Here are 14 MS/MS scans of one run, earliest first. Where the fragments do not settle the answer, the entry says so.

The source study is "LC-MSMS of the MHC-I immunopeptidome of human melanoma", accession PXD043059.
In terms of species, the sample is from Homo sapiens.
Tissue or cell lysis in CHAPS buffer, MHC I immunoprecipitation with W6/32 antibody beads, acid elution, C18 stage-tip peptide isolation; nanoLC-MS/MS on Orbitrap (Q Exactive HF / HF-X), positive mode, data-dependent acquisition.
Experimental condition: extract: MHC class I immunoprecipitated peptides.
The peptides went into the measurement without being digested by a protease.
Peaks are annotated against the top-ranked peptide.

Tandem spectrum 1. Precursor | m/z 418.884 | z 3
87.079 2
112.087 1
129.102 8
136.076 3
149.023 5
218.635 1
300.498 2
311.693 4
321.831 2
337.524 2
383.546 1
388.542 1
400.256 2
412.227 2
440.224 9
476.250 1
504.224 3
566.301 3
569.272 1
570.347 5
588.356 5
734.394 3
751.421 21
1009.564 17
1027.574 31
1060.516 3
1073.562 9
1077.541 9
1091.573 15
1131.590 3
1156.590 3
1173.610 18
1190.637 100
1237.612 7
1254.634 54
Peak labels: 311.693: y4(2+), 751.421: y5, 476.250: y7(2+), 504.224: b4, 1073.562: b8, 734.394: y5-NH3, 440.224: b4-CH4SO, 569.272: b5-CH4SO, 1009.564: b8-CH4SO, 1254.634: precursor, 112.087: R-NH3 immonium, 136.076: Y immonium
Best hit: RM[Oxidation]AEERRKY (0.90)

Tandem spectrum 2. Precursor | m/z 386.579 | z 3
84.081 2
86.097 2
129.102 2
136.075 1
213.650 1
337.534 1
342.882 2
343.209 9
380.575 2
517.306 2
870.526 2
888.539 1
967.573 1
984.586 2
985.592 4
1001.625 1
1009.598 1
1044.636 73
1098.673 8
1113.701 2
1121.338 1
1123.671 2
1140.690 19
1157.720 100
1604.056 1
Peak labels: none made
Best hit: no peptide assigned

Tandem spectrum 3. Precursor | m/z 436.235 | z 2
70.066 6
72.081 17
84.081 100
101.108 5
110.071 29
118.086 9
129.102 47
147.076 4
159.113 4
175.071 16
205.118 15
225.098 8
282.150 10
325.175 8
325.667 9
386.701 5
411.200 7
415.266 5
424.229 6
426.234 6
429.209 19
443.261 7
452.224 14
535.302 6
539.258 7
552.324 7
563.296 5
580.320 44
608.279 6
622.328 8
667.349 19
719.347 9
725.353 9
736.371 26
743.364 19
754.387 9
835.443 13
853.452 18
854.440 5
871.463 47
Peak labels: 118.086: y1, 205.118: y2, 429.209: y4, 743.364: y7, 443.261: b4, 580.320: b5, 667.349: b6, 754.387: b7, 411.200: y4-H2O, 725.353: y7-H2O, 426.234: b4-NH3, 563.296: b5-NH3, 282.150: b5-NH3(2+), 325.175: b6-H2O(2+), 325.667: b6-NH3(2+), 736.371: b7-H2O, 101.108: a1, 415.266: a4, 552.324: a5, 871.463: precursor, 147.076: internal SS-CO, 175.071: internal SS, 225.098: internal HS, 452.224: internal SNIH, 72.081: V immonium, 84.081: K-NH3 immonium, 110.071: H immonium
Best hit: KSNIHSSV (0.99)

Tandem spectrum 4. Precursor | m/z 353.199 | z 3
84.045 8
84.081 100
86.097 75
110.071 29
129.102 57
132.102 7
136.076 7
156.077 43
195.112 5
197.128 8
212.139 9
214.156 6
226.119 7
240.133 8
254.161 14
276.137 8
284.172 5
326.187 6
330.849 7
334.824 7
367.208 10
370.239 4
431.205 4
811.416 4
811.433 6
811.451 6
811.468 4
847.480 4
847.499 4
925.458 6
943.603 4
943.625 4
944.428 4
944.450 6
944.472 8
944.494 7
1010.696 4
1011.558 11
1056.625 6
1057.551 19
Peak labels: 156.077: y1, 284.172: y2, 431.205: y3, 370.239: b3, 367.208: y3-CH4SO, 240.133: b2-NH3, 212.139: b4-H2O(2+), 84.045: Q-NH3 immonium, 84.081: K-NH3 immonium, 86.097: L/I immonium, 110.071: H immonium
Best hit: KQIASVM[Oxidation]KH (0.99)

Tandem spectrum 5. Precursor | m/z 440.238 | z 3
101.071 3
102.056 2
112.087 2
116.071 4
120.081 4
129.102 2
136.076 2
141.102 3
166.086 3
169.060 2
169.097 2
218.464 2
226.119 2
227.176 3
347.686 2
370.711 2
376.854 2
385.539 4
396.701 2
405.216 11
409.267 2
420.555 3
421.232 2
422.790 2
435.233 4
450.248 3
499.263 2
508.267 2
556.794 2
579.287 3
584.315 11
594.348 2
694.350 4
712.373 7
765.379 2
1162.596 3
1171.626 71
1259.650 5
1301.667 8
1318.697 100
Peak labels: 166.086: y1, 450.248: y3, 579.287: y4, 1162.596: y9, 370.711: b6(2+), 435.233: b7(2+), 499.263: b8(2+), 409.267: b3-NH3, 594.348: b5-NH3, 1318.697: precursor, 101.071: Q immonium, 102.056: E immonium, 112.087: R-NH3 immonium, 120.081: F immonium
Best hit: RIRQGEEQRF (0.90)

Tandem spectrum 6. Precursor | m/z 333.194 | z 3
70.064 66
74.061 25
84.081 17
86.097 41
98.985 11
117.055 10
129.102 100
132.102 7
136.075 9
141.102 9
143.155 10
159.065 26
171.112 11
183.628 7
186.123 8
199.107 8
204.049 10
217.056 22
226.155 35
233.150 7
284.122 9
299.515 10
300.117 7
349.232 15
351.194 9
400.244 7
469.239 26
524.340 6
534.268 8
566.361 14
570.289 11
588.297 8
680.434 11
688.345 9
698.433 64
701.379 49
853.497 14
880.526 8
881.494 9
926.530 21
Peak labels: 132.102: y1, 233.150: y2, 701.379: y7, 351.194: y7(2+), 926.530: y9, 141.102: a2, 284.122: internal PAD, 469.239: internal PADGK, 570.289: internal PADGKT, 70.064: P immonium, 74.061: T immonium, 84.081: K-NH3 immonium, 86.097: L/I immonium
Best hit: APKPADGKTI (0.90)

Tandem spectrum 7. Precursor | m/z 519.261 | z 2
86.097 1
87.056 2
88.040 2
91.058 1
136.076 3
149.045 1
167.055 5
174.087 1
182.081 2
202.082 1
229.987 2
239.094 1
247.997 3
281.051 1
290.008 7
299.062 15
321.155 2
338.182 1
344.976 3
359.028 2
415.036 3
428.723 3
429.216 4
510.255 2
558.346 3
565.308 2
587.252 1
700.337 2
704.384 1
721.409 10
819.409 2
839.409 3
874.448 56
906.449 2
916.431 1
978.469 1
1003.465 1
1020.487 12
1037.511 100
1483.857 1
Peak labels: 182.081: y1, 338.182: y2, 565.308: y4, 721.409: y5, 202.082: b2, 587.252: b5, 700.337: b6, 428.723: b7(2+), 321.155: y2-NH3, 704.384: y5-NH3, 819.409: y6-NH3, 906.449: y7-NH3, 839.409: b7-NH3, 87.056: a1, 174.087: a2, 510.255: precursor-H2O(2+), 1037.511: precursor, 86.097: L/I immonium, 88.040: D immonium, 136.076: Y immonium
Best hit: NSDRNIRY (0.90)

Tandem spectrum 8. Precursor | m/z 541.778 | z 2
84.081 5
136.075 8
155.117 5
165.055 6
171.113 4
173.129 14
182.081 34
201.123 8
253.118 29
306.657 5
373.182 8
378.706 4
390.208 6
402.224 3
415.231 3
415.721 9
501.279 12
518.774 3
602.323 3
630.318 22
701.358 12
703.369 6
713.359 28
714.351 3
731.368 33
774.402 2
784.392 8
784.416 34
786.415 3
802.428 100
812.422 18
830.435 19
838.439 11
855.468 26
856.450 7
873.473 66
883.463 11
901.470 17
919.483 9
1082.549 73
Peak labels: 182.081: y1, 253.118: y2, 373.182: b3, 501.279: b4, 630.318: b5, 731.368: b6, 830.435: b7, 415.721: b7(2+), 901.470: b8, 306.657: b5-H2O(2+), 713.359: b6-H2O, 812.422: b7-H2O, 883.463: b8-H2O, 602.323: a5, 703.369: a6, 873.473: a8, 1082.549: precursor, 84.081: K-NH3 immonium, 136.075: Y immonium
Best hit: RSEKETVAY (0.99)

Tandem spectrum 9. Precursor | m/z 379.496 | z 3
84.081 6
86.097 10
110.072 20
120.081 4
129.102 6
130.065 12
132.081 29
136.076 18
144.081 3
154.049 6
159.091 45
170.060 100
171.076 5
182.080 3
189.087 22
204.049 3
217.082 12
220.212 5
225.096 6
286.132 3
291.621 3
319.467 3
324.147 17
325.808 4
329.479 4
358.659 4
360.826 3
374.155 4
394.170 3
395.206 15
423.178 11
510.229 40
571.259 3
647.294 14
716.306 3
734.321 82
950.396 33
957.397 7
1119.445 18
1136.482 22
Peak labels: 182.080: y1, 395.206: y3, 510.229: y4, 647.294: y5, 324.147: y5(2+), 734.321: y6, 950.396: y8, 716.306: y6-H2O, 358.659: y6-H2O(2+), 423.178: y7-H2O(2+), 1136.482: precursor, 189.087: internal SE-CO, 217.082: internal SE, 225.096: internal SH, 110.072: H immonium, 136.076: Y immonium, 159.091: W immonium
Best hit: WSESHDRGY (0.99)

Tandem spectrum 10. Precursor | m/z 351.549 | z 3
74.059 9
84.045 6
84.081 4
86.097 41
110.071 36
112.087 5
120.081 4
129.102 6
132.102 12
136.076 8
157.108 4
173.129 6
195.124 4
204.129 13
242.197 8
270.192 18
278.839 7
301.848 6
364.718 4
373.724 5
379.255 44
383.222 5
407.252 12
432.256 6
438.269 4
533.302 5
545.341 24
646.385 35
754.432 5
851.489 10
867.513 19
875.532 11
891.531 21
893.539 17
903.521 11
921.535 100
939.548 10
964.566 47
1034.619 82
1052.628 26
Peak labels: 132.102: y1, 195.124: y3(2+), 545.341: y4, 646.385: y5, 270.192: b2, 407.252: b3, 204.129: b3(2+), 921.535: b7, 383.222: y6-H2O(2+), 903.521: b7-H2O, 242.197: a2, 379.255: a3, 893.539: a7, 1052.628: precursor, 74.059: T immonium, 84.045: E-H2O immonium, 84.081: K-NH3 immonium, 86.097: L/I immonium, 110.071: H immonium, 112.087: R-NH3 immonium
Best hit: RIHTREKL (0.50); else RLHTVRASL (0.40)
More than one peptide fits the precursor and some of the fragments.

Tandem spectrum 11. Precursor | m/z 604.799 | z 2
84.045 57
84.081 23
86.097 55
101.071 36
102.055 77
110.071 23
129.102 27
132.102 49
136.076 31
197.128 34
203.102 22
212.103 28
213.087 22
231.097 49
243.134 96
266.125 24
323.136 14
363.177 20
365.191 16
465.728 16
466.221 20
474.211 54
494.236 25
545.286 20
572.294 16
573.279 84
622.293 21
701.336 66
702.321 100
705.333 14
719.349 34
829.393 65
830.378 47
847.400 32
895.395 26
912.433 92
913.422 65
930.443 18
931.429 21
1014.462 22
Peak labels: 132.102: y1, 363.177: b3, 719.349: b6, 847.400: b7, 243.134: y2-H2O, 474.211: b4-NH3, 572.294: b5-H2O, 573.279: b5-NH3, 701.336: b6-H2O, 702.321: b6-NH3, 829.393: b7-H2O, 830.378: b7-NH3, 930.443: b8-H2O, 931.429: b8-NH3, 465.728: b8-H2O(2+), 466.221: b8-NH3(2+), 101.071: a1, 203.102: internal TE-CO, 213.087: internal TE-H2O, 231.097: internal TE, 266.125: internal HQ, 365.191: internal HQV, 494.236: internal HQVE, 84.045: E-H2O immonium, 86.097: L/I immonium, 102.055: E immonium, 110.071: H immonium
Best hit: QPHQVEQTEL (0.90)

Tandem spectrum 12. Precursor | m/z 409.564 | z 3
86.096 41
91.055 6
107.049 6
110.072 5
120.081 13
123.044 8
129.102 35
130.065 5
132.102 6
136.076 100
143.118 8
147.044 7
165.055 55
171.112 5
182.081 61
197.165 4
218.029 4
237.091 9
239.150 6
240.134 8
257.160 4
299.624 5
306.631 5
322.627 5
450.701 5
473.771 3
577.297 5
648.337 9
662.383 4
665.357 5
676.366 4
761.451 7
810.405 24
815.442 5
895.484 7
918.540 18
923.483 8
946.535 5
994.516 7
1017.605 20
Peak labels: 182.081: y1, 257.160: b2, 648.337: b5, 946.535: b8, 473.771: b8(2+), 676.366: y6-H2O, 239.150: b2-H2O, 240.134: b2-NH3, 120.081: b2-H2O(2+), 815.442: b7-H2O, 918.540: a8, 143.118: internal GL-CO, 171.112: internal GL, 86.096: L/I immonium, 136.076: Y immonium
Best hit: KQLYDKGLVY (0.90)

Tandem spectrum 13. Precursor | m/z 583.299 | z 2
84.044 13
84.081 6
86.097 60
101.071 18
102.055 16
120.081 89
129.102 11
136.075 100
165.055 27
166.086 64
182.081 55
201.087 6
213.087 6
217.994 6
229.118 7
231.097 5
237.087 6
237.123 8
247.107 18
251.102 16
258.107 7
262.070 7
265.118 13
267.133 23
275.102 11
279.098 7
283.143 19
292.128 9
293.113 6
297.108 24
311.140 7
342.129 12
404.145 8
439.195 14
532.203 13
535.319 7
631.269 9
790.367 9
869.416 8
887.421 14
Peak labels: 166.086: y1, 535.319: y4, 275.102: b2, 404.145: b3, 532.203: b4, 631.269: b5, 887.421: b7, 869.416: b7-H2O, 84.044: a1, 247.107: a2, 258.107: internal EQ, 265.118: internal YE-CO, 293.113: internal YE, 84.081: K-NH3 immonium, 86.097: L/I immonium, 101.071: Q immonium, 102.055: E immonium, 120.081: F immonium, 136.075: Y immonium
Best hit: [Gln->pyro-Glu]-QYEQVKQLF (0.99)

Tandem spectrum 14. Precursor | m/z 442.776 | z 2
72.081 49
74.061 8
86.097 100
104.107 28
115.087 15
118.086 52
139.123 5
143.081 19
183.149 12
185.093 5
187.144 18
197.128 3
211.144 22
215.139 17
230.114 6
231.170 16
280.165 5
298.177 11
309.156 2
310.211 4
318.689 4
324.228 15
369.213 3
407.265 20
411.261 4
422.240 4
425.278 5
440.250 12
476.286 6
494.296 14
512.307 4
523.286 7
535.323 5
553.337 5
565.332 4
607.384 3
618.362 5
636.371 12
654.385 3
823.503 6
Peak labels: 118.086: y1, 231.170: y2, 143.081: b2, 230.114: b3, 440.250: b5, 553.337: b6, 654.385: b7, 309.156: b4-H2O, 422.240: b5-H2O, 535.323: b6-H2O, 636.371: b7-H2O, 115.087: a2, 183.149: internal PI-CO, 185.093: internal SP, 187.144: internal IT-CO, 197.128: internal IT-H2O, 211.144: internal PI, 215.139: internal IT, 280.165: internal SPI-H2O, 298.177: internal SPI, 324.228: internal PII, 369.213: internal ASPI, 411.261: internal SPII, 425.278: internal PIIT, 72.081: V immonium, 74.061: T immonium, 86.097: L/I immonium
Best hit: AASPIITLV (0.99)